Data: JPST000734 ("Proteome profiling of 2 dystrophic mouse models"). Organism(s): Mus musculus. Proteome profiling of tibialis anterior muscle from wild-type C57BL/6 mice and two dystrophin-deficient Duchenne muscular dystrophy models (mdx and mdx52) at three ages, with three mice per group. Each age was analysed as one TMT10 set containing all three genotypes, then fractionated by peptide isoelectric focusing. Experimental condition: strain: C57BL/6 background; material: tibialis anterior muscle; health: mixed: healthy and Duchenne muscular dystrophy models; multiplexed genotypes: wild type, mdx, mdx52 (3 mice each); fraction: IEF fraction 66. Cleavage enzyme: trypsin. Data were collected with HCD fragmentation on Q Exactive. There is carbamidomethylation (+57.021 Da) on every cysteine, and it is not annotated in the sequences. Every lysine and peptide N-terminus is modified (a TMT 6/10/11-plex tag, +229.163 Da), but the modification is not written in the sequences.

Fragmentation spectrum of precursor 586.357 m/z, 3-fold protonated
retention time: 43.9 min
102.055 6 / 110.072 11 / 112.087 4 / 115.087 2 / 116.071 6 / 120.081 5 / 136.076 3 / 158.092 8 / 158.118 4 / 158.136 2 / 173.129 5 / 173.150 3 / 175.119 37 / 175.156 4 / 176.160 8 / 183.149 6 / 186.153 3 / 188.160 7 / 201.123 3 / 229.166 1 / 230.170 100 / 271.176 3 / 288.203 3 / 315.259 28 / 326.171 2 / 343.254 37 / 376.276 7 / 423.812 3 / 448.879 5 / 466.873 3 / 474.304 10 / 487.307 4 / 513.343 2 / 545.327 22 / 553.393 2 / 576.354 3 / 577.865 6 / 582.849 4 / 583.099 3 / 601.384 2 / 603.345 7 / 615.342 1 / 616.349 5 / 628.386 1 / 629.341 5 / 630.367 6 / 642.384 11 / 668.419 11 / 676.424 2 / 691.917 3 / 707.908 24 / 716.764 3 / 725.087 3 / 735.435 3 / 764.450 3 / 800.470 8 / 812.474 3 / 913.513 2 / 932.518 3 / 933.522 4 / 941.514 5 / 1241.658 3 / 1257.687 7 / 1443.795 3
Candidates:
  LPIDKEEVSLR - confident
Modifications: only the fixed ones; Calculated mass: 1756.0500 Da; Share of listed intensity explained: 70%; Bond coverage: 9 of 10; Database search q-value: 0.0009; Source protein: Structural maintenance of chromosomes protein 3 (Smc3, Q9CW03); Location: 89-99; Order not fixed by the main ion series: P2-I3
Labelled peaks:
E immonium	102.055
R-NH3 immonium	112.087
y1-NH3	158.092
SL-CO internal	173.129
y1	175.119
SL internal	201.123
whole tag	230.170
y2-NH3	271.176
y2	288.203
a1	315.259
PID internal	326.171
b1	343.254
y4	474.304
KE internal	487.307
b5²⁺	513.343
y7²⁺	545.327
b3	553.393
b6²⁺	577.865
y5	603.345
KEE internal	616.349
b7²⁺	642.384
b4	668.419
b8²⁺	691.917
y10²⁺	707.908
b9²⁺	735.435
PIDKE internal	812.474
PIDKEE internal	941.514